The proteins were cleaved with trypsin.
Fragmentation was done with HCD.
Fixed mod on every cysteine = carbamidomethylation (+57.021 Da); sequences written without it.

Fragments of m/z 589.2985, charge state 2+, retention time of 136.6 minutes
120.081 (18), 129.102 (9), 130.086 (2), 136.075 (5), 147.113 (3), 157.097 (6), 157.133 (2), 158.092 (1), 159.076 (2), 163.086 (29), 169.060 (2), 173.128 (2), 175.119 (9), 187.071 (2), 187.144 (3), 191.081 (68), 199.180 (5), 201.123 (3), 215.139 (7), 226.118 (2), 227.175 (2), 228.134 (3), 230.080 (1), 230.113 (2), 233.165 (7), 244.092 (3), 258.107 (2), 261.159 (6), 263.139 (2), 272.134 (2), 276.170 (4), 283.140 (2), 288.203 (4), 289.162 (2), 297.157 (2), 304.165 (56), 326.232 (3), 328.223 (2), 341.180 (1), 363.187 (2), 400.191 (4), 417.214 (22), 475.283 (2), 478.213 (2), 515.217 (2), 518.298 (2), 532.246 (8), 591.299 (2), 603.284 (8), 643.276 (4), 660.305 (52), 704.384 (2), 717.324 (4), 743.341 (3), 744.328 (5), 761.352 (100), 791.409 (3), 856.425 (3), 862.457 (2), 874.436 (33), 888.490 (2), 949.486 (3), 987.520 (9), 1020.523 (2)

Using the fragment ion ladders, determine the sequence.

Given a precursor m/z of 589.2985 and a charge of 2+, the neutral mass equals 1176.582 Da.

y ions read from the C-terminal end; the starting point is water plus a proton (19.018):
y1 175.119: +156.101 = R
y2 289.162: +114.043 = N
y4 532.246: +243.084 = a mass that would fit D + Q, or E + N, or G + W
y5 603.284: +71.038 = A
y6 660.305: +57.021 = G
y7 761.352: +101.047 = T
y8 874.436: +113.084 = L/I
y9 987.520: +113.084 = L/I
The last y ion falls 190.07 short of MH+, which corresponds to F with the terminal +43.01

The b series is read from the N-terminus and starts from a proton (1.007):
b1 191.081: +190.074 = F with the terminal +43.01
b2 304.165: +113.084 = L/I
b4 518.298: +214.133 = a mass that would fit L/I + T

Sequence with mass gaps: [Carbamyl]-FLLTGA<243.084>NR. Leu and Ile weigh the same, so both are written L.

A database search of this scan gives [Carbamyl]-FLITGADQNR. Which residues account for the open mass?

243.084 Da is DQ, whose residues add up to 243.086.
Whole peptide: calculated 1176.589 Da, measured 1176.582.

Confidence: 99%
Assignments: {"F immonium": 120.081, "y1-NH3": 158.092, "internal TG": 159.076, "a1": 163.086, "y1": 175.119, "internal AD": 187.071, "internal IT-CO": 187.144, "b1": 191.081, "internal LI-CO": 199.180, "internal IT": 215.139, "internal LI": 227.175, "internal TGA": 230.113, "internal DQ": 244.092, "y2-NH3": 272.134, "a2": 276.170, "y2": 289.162, "b2": 304.165, "internal LIT": 328.223, "y3-NH3": 400.191, "y4-NH3": 515.217, "b4": 518.298, "y4": 532.246, "y5": 603.284, "y6-NH3": 643.276, "y6": 660.305, "y7-H2O": 743.341, "y7-NH3": 744.328, "y7": 761.352, "y8-H2O": 856.425, "y8": 874.436, "y9": 987.520}